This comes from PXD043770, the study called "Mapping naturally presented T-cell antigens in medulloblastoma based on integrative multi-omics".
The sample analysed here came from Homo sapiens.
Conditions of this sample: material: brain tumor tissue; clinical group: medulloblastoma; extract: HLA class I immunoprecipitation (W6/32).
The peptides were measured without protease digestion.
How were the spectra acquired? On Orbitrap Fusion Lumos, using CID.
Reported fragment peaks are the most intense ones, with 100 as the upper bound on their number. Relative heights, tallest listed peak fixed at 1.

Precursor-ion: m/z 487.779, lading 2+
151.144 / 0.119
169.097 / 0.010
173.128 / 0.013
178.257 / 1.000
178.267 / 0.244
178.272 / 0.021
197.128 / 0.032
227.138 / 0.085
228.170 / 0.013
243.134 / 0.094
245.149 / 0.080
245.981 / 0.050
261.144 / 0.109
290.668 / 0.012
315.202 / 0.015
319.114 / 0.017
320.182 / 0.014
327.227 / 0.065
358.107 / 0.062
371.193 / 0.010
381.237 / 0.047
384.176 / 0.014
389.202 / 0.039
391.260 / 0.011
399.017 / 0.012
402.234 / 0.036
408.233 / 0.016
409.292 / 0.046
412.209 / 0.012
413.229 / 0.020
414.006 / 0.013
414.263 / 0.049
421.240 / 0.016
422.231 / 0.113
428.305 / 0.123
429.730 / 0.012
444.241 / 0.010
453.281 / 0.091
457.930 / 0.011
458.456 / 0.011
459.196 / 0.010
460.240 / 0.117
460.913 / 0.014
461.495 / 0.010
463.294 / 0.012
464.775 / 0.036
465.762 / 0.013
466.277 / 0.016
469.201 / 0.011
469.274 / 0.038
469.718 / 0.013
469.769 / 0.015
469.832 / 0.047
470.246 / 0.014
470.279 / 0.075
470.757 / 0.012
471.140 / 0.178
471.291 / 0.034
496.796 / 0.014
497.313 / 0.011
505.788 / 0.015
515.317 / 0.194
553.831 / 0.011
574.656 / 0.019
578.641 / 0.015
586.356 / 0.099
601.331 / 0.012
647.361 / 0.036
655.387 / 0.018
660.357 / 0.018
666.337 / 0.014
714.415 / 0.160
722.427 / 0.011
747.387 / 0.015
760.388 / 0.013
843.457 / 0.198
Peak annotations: b8+ = 843.46, b5+ = 515.32, b7+ = 714.42, y4+ = 460.24, b8++ = 422.23, y2+ = 261.14, b6+ = 586.36, y2-H2O+ = 243.13, y3+ = 389.20, b4+ = 402.23, b8-H2O++ = 413.23, y6+ = 660.36, b3+ = 315.20, y7+ = 747.39, b2+ = 228.17, y3-H2O+ = 371.19
Call: KVSSIAQEI (confident)
Monoisotopic mass: 973.5444 Da; Intensity explained: 29%; Cleavages seen: 7 of 8; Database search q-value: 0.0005; Residues the ladder does not order: K1-V2